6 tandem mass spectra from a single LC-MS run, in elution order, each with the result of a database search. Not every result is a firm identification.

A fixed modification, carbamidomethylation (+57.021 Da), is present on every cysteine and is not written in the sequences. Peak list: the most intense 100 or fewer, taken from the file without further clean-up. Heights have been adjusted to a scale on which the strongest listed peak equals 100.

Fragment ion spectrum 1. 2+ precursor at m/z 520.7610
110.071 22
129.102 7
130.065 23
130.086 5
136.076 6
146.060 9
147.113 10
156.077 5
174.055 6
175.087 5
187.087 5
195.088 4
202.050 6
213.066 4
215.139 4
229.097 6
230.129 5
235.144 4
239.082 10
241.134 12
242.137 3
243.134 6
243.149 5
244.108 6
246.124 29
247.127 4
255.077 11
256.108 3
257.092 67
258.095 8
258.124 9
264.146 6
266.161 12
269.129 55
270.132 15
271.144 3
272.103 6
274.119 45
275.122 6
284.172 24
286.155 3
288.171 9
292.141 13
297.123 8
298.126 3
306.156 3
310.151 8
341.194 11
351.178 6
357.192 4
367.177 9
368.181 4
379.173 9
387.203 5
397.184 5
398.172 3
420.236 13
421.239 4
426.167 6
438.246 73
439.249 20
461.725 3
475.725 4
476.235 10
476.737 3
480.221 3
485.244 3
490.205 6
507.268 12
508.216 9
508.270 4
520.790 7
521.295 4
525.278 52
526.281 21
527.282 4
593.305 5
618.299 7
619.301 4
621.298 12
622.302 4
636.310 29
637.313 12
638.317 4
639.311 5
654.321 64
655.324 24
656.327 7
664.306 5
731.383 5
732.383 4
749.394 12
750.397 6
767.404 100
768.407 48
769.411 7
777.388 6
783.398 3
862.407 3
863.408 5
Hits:
- AW[+15.9949]LESPGHK (confidence 75%)
- anything else (confidence 25%)
Matched peaks: 110.071 imm H | 129.102 y_1-H2O | 130.086 y_1-NH3 | 147.113 y_1 | 195.088 internal-GH | 215.139 internal-LE-CO | 243.134 internal-LE | 246.124 a_2 | 247.127 a_2 13C | 256.108 b_2-H2O | 266.161 y_2-H2O | 274.119 b_2 | 275.122 b_2 13C | 284.172 y_2 | 292.141 internal-PGH | 341.194 y_3 | 379.173 internal-SPGH | 387.203 b_3 | 420.236 y_4-H2O | 421.239 y_4-H2O 13C | 438.246 y_4 | 439.249 y_4 13C | 476.235 y_8-H2O++ | 476.737 y_8-H2O++ 13C | 485.244 y_8++ | 507.268 y_5-H2O | 508.270 y_5-H2O 13C | 525.278 y_5 | 526.281 y_5 13C | 527.282 y_5 13C2 | 636.310 y_6-H2O | 637.313 y_6-H2O 13C | 638.317 y_6-H2O 13C2 | 654.321 y_6 | 655.324 y_6 13C | 656.327 y_6 13C2 | 749.394 y_7-H2O | 750.397 y_7-H2O 13C | 767.404 y_7 | 768.407 y_7 13C | 769.411 y_7 13C2

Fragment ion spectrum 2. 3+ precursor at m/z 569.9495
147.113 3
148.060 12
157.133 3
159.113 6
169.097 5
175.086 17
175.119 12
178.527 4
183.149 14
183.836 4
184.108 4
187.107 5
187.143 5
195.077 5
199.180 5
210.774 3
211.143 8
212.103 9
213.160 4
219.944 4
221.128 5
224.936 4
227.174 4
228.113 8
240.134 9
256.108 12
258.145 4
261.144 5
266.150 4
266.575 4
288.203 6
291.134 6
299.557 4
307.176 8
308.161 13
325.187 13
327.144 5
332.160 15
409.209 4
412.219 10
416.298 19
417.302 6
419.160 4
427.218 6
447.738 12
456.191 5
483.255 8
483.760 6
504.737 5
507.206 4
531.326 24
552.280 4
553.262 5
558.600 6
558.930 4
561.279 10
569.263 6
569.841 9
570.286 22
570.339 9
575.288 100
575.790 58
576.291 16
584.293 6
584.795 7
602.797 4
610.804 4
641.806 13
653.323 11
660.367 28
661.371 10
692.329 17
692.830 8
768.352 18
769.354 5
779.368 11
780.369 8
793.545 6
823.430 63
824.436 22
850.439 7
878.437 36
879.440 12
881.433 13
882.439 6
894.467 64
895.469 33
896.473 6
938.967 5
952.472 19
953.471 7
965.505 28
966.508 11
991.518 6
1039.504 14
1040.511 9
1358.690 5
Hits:
- NPITDW[+15.9949]AAYEDKLR (confidence 90%)
Precursor error: +0.2 ppm
Share of listed intensity explained: 59%
Residues whose order the peaks leave open: N1-P2
Matched peaks: 175.119 y_1 | 183.149 internal-PI-CO | 184.108 a_2 | 195.077 b_2-NH3 | 211.143 internal-PI | 212.103 b_2 | 288.203 y_2 | 307.176 b_3-H2O | 308.161 b_3-NH3 | 325.187 b_3 | 409.209 b_4-NH3 | 412.219 y_6++ | 416.298 y_3 | 417.302 y_3 13C | 427.218 internal-PITD | 447.738 y_7++ | 483.255 y_8++ | 483.760 y_8++ 13C | 531.326 y_4 | 575.288 y_9-H2O++ | 575.790 y_9-H2O++ 13C | 576.291 y_9-H2O++ 13C2 | 584.293 y_9++ | 584.795 y_9++ 13C | 641.806 y_10++ | 660.367 y_5 | 661.371 y_5 13C | 692.329 y_11++ | 692.830 y_11++ 13C | 823.430 y_6 | 824.436 y_6 13C | 894.467 y_7 | 895.469 y_7 13C | 896.473 y_7 13C2 | 965.505 y_8 | 966.508 y_8 13C

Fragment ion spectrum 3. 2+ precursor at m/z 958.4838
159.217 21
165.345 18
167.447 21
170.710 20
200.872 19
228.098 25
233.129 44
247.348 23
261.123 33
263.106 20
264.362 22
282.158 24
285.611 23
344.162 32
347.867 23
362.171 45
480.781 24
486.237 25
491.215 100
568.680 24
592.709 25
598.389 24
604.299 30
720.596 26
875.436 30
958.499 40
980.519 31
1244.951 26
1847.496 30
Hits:
- [+26.0157]-YATEIFANPANVHEVSK (confidence 40%)
- anything else (confidence 60%)
Matched peaks: 233.129 a_2 | 261.123 b_2 | 344.162 b_3-H2O | 362.171 b_3 | 491.215 b_4 | 604.299 b_5 | 980.519 y_9

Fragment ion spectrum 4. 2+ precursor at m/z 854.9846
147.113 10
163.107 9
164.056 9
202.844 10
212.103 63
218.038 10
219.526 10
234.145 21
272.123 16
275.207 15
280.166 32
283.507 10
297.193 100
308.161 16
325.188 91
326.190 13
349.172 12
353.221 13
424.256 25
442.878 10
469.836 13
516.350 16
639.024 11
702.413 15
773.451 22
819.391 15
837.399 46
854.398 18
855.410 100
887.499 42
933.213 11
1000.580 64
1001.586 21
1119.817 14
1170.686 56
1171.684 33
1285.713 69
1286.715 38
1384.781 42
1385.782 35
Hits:
- [+26.0157]-QGIVDGILNAGEQLKK (confidence 90%)
Precursor error: +1.6 ppm
Share of listed intensity explained: 68%
Source protein: TPM domain-containing protein (Fjoh_1890, A5FIP5)
Residues whose order the peaks leave open: Q1-G2, G6-I7, G11-E12, Q13-L14
Matched peaks: 147.113 y_1 | 212.103 b_2 | 272.123 internal-VDG | 275.207 y_2 | 297.193 a_3 | 308.161 b_3-NH3 | 325.188 b_3 | 326.190 b_3 13C | 424.256 b_4 | 516.350 y_4 | 702.413 y_6 | 773.451 y_7 | 887.499 y_8 | 1000.580 y_9 | 1001.586 y_9 13C | 1170.686 y_11 | 1171.684 y_11 13C | 1285.713 y_12 | 1286.715 y_12 13C | 1384.781 y_13 | 1385.782 y_13 13C

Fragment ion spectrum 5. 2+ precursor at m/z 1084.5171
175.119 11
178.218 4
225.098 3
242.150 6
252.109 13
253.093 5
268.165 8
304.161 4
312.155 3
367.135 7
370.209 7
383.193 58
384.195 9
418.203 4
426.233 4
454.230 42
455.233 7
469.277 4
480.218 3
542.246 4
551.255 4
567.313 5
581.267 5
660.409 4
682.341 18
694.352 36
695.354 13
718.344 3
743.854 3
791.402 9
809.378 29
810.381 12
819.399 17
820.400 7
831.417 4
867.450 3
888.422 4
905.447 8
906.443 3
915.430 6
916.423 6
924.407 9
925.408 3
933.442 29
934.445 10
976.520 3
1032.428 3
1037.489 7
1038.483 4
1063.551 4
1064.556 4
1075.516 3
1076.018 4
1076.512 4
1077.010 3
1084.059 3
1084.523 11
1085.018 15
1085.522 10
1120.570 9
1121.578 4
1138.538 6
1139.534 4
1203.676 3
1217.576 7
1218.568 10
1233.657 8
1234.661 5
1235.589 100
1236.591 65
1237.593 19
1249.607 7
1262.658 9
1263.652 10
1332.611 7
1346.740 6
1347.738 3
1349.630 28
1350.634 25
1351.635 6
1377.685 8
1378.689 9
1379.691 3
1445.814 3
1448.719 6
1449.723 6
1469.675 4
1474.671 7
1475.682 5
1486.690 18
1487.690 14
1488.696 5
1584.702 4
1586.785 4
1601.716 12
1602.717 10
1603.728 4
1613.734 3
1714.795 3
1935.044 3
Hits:
- [+26.0157]-AGLDALDHNPTLDDIYNER (confidence 90%)
Precursor error: +0.7 ppm
Share of listed intensity explained: 83%
Source protein: RagB/SusD domain protein (Fjoh_1212, A5FKM3)
Residues whose order the peaks leave open: A1-L3
Matched peaks: 175.119 y_1 | 225.098 internal-DH-CO | 252.109 internal-HN | 253.093 internal-DH | 268.165 b_3 | 304.161 y_2 | 367.135 internal-DHN | 383.193 b_4 | 384.195 b_4 13C | 418.203 y_3 | 426.233 a_5 | 454.230 b_5 | 455.233 b_5 13C | 480.218 internal-LDHN | 542.246 internal-PTLDD | 567.313 b_6 | 581.267 y_4 | 682.341 b_7 | 694.352 y_5 | 695.354 y_5 13C | 743.854 y_12++ | 791.402 a_8 | 809.378 y_6 | 810.381 y_6 13C | 819.399 b_8 | 820.400 b_8 13C | 905.447 a_9 | 906.443 a_9 13C | 915.430 b_9-H2O | 916.423 b_9-NH3 | 924.407 y_7 | 925.408 y_7 13C | 933.442 b_9 | 934.445 b_9 13C | 1037.489 y_8 | 1038.483 y_8 13C | 1075.516 precursor-H2O++ | 1076.018 precursor-H2O++ 13C | 1076.512 precursor-H2O++ 13C2 | 1077.010 precursor-H2O++ 13C3 | 1084.523 precursor++ | 1085.018 precursor++ 13C | 1085.522 precursor++ 13C2 | 1138.538 y_9 | 1139.534 y_9 13C | 1217.576 y_10-H2O | 1218.568 y_10-NH3 | 1235.589 y_10 | 1236.591 y_10 13C | 1237.593 y_10 13C2 | 1332.611 y_11-NH3 | 1349.630 y_11 | 1350.634 y_11 13C | 1351.635 y_11 13C2 | 1469.675 y_12-NH3 | 1474.671 b_14 | 1475.682 b_14 13C | 1486.690 y_12 | 1487.690 y_12 13C | 1488.696 y_12 13C2 | 1584.702 y_13-NH3 | 1601.716 y_13 | 1602.717 y_13 13C | 1603.728 y_13 13C2 | 1714.795 y_14

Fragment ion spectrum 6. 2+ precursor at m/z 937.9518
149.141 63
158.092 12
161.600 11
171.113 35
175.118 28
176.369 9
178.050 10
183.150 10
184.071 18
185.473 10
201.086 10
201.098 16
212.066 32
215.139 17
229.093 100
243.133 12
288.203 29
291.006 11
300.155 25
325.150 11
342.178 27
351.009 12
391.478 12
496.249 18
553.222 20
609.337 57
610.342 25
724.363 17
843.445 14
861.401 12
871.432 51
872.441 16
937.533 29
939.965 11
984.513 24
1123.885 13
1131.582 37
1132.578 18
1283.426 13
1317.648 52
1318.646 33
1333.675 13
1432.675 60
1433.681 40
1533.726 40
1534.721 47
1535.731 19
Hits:
- NNLTN[+0.9840]GEFIFDLGYTR (confidence 90%)
Precursor error: +2.3 ppm
Share of listed intensity explained: 70%
Source protein: Uncharacterized protein (Fjoh_2068, A5FI74)
Residues whose order the peaks leave open: G6-E7, G13-T15
Matched peaks: 158.092 y_1-NH3 | 171.113 internal-LG | 175.118 y_1 | 201.098 a_2 | 212.066 b_2-NH3 | 215.139 internal-LT | 229.093 b_2 | 325.150 b_3-NH3 | 342.178 b_3 | 496.249 y_4 | 609.337 y_5 | 610.342 y_5 13C | 724.363 y_6 | 871.432 y_7 | 872.441 y_7 13C | 984.513 y_8 | 1131.582 y_9 | 1132.578 y_9 13C | 1317.648 y_11 | 1318.646 y_11 13C | 1432.675 y_12 | 1433.681 y_12 13C | 1533.726 y_13 | 1534.721 y_13 13C | 1535.731 y_13 13C2

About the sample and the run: The specimen is from Flavobacterium johnsoniae UW101. Sample details: strain: UW101; extract: SDS-PAGE gel bands, trypsin digest. The protease here was trypsin. Recorded on Orbitrap Fusion Lumos.